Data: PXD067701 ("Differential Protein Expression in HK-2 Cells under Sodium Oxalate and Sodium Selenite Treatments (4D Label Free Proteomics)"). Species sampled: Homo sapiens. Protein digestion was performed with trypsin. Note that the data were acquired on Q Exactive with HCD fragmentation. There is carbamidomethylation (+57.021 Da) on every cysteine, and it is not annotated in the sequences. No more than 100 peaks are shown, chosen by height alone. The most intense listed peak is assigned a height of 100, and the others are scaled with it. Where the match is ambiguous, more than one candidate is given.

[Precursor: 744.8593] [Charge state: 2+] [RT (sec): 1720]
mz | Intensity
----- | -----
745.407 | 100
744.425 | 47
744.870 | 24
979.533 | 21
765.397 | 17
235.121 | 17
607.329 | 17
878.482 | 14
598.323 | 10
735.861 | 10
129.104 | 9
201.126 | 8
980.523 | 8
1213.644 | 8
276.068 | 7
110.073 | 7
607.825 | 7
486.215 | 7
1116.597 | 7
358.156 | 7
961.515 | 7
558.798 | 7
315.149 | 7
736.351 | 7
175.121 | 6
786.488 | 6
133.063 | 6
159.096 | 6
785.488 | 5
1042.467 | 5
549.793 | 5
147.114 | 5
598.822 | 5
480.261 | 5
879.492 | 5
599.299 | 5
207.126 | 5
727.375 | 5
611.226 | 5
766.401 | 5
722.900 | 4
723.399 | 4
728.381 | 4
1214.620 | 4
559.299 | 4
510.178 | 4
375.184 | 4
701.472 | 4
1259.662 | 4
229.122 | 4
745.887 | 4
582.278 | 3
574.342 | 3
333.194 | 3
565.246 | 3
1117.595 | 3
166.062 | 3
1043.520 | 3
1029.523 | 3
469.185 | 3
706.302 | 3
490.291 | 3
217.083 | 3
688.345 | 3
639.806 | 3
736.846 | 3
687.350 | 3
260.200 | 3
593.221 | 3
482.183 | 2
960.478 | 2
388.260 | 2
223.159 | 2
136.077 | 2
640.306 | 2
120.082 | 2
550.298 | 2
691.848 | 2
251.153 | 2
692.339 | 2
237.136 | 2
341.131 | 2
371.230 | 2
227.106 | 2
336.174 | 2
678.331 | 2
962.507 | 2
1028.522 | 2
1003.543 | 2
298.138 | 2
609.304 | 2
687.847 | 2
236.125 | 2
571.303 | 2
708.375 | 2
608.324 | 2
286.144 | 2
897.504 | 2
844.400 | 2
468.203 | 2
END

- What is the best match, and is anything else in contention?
    DCPHTIGVEFGTR - 99%

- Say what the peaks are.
  m/z 175.121: y1
m/z 333.194: y3
m/z 480.261: y4
m/z 609.304: y5
m/z 708.375: y6
m/z 765.397: y7
m/z 878.482: y8
m/z 979.533: y9
m/z 1116.597: y10
m/z 558.798: y10^2
m/z 1213.644: y11
m/z 607.329: y11^2
m/z 687.350: y12^2
m/z 276.068: b2
m/z 510.178: b4
m/z 611.226: b5
m/z 961.515: y9-H2O
m/z 549.793: y10-H2O^2
m/z 598.323: y11-H2O^2
m/z 678.331: y12-H2O^2
m/z 593.221: b5-H2O
m/z 706.302: b6-H2O
m/z 482.183: a4
m/z 736.351: p-NH3^2
m/z 286.144: int GVE
m/z 371.230: int TIGV
m/z 110.073: imm H
m/z 120.082: imm F
m/z 550.298: y10-H2O^2 isotope
m/z 559.299: y10^2 isotope
m/z 598.822: y11-H2O^2 isotope
m/z 607.825: y11^2 isotope
m/z 608.324: y11^2 2nd isotope
m/z 687.847: y12^2 isotope
m/z 688.345: y12^2 2nd isotope
m/z 736.846: p-NH3^2 isotope
m/z 766.401: y7 isotope
m/z 879.492: y8 isotope
m/z 1117.595: y10 isotope

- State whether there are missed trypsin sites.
  No, none.

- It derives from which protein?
  Ras-related protein Rab-14 (RAB14, P61106), residues 39 to 51.

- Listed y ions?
  y1, y3, y4, y5, y6, y7, y8, y9, y10, y11 and y12.

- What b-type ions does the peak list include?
  b2, b4 and b5.